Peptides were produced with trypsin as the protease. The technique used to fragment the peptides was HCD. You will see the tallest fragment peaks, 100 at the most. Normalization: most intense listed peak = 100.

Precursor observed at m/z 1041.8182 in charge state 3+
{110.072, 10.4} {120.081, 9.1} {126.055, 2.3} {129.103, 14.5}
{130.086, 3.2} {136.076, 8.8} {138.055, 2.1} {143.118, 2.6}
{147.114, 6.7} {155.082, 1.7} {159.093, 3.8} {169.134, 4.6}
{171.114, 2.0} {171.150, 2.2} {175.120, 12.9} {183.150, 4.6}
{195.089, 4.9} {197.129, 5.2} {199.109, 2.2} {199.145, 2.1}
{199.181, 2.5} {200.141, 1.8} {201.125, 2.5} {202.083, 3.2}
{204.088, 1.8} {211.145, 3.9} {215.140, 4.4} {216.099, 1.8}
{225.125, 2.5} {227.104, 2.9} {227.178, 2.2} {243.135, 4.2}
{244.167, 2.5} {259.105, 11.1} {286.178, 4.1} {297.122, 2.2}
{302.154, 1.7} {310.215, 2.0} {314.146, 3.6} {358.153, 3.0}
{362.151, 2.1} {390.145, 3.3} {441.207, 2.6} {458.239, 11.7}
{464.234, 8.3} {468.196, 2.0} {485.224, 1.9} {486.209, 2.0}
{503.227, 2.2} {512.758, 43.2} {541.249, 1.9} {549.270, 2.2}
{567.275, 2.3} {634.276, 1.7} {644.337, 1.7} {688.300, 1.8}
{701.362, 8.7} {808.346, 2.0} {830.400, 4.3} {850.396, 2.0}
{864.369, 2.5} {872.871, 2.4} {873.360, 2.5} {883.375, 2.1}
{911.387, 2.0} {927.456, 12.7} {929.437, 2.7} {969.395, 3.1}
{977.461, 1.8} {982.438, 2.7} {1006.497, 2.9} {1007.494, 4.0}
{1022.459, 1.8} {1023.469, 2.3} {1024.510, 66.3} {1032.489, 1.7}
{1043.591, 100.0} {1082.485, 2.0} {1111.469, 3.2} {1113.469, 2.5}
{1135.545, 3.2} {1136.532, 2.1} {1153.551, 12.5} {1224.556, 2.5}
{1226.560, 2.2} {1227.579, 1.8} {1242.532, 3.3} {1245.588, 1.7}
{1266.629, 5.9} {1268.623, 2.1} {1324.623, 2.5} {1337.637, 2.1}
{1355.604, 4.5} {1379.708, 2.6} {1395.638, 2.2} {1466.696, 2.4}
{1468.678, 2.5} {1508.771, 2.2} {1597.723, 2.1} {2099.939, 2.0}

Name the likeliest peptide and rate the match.
SNGMLMAASDASHENVELLEPPEGSVPGER, probability 99%

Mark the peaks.
110.072: imm H
155.082: internal PG
169.134: internal VP-CO
175.120: y1+
197.129: internal VP
199.109: internal EP-CO
199.181: internal LL-CO
202.083: b2+
215.140: internal EL-CO
225.125: internal EL-H2O
227.104: internal EP
227.178: internal LL
243.135: internal EL
259.105: b3+
302.154: internal GML
362.151: a4+
390.145: b4+
441.207: y4-NH3+
458.239: y4+
464.234: y9++
485.224: b5-H2O+
486.209: b5-NH3+
503.227: b5+
512.758: y10++
567.275: internal PPEGSV
634.276: b6+
644.337: y6+
701.362: y7+
808.346: b16++
830.400: y8+
864.369: b17-NH3++
872.871: b17++
927.456: y9+
1006.497: y10-H2O+
1007.494: y10-NH3+
1024.510: y10+
1135.545: y11-H2O+
1136.532: y11-NH3+
1153.551: y11+
1245.588: y24++
1266.629: y12+
1324.623: b26-H2O++
1379.708: y13+
1508.771: y14+
2099.939: b20+